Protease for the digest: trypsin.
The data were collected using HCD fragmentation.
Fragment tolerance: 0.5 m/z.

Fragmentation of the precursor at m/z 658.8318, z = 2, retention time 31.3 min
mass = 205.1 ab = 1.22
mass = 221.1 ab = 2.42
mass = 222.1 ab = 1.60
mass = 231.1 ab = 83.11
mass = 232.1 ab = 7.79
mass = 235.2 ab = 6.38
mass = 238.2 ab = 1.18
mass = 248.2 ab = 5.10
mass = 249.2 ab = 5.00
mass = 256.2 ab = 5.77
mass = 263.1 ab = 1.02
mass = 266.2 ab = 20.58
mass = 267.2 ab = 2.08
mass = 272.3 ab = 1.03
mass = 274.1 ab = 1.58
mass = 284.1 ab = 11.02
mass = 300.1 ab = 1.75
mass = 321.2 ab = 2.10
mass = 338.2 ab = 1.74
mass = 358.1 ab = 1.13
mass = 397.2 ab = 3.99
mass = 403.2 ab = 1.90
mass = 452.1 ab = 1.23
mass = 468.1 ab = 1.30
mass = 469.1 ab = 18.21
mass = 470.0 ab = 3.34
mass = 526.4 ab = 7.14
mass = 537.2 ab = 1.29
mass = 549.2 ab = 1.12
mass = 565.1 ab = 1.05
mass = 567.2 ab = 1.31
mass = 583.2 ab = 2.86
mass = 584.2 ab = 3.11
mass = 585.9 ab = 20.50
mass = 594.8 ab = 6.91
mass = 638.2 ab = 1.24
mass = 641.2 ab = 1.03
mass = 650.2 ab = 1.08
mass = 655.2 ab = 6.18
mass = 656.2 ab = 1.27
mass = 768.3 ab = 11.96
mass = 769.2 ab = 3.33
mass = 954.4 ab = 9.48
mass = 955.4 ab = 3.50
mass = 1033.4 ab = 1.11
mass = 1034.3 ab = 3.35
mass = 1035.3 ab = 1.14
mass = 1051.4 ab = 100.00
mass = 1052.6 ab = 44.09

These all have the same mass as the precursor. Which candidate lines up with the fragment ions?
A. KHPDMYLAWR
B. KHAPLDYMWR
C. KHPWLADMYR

C, KHPWLADMYR. Compare the matched b and y ions: 5 for A, 6 for B and 11 for C.

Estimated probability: 99%
Annotated peaks: 248.2 (b2-H2O), 266.2 (b2), 321.2 (y2-NH3), 469.1 (y3), 470.0 (y3 iso1), 526.4 (y8^2), 584.2 (y4), 585.9 (y9-H2O^2), 594.8 (y9^2), 655.2 (y5), 656.2 (y5 iso1), 768.3 (y6), 769.2 (y6 iso1), 954.4 (y7), 955.4 (y7 iso1), 1034.3 (y8-NH3), 1035.3 (y8-NH3 iso1), 1051.4 (y8), 1052.6 (y8 iso1)